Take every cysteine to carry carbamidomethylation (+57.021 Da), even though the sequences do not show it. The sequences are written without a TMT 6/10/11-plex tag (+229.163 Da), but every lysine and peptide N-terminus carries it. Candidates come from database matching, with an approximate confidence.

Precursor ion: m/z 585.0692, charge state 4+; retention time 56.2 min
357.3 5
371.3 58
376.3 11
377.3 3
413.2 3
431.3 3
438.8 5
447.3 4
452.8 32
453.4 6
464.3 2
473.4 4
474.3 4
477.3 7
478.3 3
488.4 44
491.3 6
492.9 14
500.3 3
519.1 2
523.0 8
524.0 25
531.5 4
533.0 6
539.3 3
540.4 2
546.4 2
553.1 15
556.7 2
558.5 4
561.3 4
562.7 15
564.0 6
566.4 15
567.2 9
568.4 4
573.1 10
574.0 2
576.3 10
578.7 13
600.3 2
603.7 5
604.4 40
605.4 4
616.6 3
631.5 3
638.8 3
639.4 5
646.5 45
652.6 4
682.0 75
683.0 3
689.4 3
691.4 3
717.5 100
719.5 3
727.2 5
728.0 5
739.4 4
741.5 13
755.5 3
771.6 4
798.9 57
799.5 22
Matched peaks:
y1: 376.3
y2: 447.3
y3: 546.4
y5: 771.6
y7^2: 492.9
y8^2: 566.4
y9^2: 646.5
y10^2: 682.0
y11^2: 717.5
y12^2: 798.9
b3: 491.3
b4: 604.4
b5: 741.5
b5^2: 371.3
b6^2: 452.8
b7^2: 488.4
b8^2: 524.0
b12^3: 523.0
a4: 576.3
y1 iso1: 377.3
b4 iso1: 605.4
Shortlist: {"SSSLHYAACFGRPQVAK": "very strong"}
Calculated monoisotopic mass: 2336.2465 Da | Intensity explained: 72% | Cleavages seen: 12 of 16 | Protein: E3 ubiquitin-protein ligase HECTD1 (HECTD1, Q9ULT8) | Location: 428-444 | Organism: Homo sapiens | Observed mass: 2336.248 Da

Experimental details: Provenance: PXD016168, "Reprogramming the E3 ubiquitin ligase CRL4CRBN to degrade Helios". The sample under study is from Homo sapiens. Recorded for this sample: run type: fraction series; strain: Jurkat; material: cells; health: T-cell acute lymphoblastic leukemia cell line; time: 4 hours; tmt channels: vehicle (DMSO) x3, ALV1 1 µM, ALV2 1 µM; fraction: 11. enzyme=trypsin. The instrument in this experiment was Orbitrap Fusion Lumos; ions were fragmented by CID. Fragment m/z values are accurate only to about 0.5.